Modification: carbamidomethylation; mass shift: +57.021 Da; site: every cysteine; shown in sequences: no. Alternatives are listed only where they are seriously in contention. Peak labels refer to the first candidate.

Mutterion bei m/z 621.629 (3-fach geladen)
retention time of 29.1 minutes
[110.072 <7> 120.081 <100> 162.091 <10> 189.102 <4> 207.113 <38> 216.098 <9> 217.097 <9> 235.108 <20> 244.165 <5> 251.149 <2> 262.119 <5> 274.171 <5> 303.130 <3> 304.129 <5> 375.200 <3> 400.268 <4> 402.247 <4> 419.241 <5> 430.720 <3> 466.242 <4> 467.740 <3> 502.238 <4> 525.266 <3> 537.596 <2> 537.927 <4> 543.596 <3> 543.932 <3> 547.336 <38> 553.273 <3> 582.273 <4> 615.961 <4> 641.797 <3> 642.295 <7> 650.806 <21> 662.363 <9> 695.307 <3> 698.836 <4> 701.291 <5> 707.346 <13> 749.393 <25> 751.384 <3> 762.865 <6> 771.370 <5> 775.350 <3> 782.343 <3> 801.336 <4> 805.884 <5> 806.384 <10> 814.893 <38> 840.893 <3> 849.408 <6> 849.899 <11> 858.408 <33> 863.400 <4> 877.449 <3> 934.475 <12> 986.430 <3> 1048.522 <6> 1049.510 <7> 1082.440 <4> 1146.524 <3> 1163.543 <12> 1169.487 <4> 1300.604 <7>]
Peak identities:
244.165	y2 +PK
400.268	y3 +R
547.336	y4 +F
274.171	y4++
662.363	y5 +D
749.393	y6 +S
375.200	y6++
877.449	y7 +Q
934.475	y8 +G
467.740	y8++
1049.510	y9 +N[Deamidated]
1163.543	y10 +N
582.273	y10++
1300.604	y11 +H
650.806	y11++
707.346	y12++ +I
771.370	y13++ +Q
814.893	y14++ +S
543.596	y14+++
858.408	y15++ +S
235.108	b2 +FS
986.430	b9
430.720	y7-NH3++
1146.524	y10-NH3
641.797	y11-H2O++
642.295	y11-NH3++
698.836	y12-NH3++
762.865	y13-NH3++
805.884	y14-H2O++
806.384	y14-NH3++
849.408	y15-H2O++
217.097	b2-H2O
304.129	b3-H2O
207.113	a2
615.961	precursor-NH3+++
216.098	int SQ
251.149	int IH
303.130	int SSQ
466.242	int SQIH
110.072	Imm-H
120.081	Imm-F
543.932	y14+++ M+1
Candidate: FSSQIHNN[Deamidated]GQSDFRPK
Conf.: 85%
Could also be: FSSQIHN[Deamidated]NGQSDFRPK (prob. 10%)
These differ only in where the modification sits.
Mods: deamidation on N8; Formula: C80H119N25O27; Explained intensity: 84%; From protein: Lysyl oxidase homolog 2 (LOXL2, Q9Y4K0); Position in protein: 599-614; Species: Homo sapiens; Order not shown by the fragments: P15-K16

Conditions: Organism(s): Homo sapiens. Proteolytic enzyme: trypsin. The experiment used HCD for fragmentation.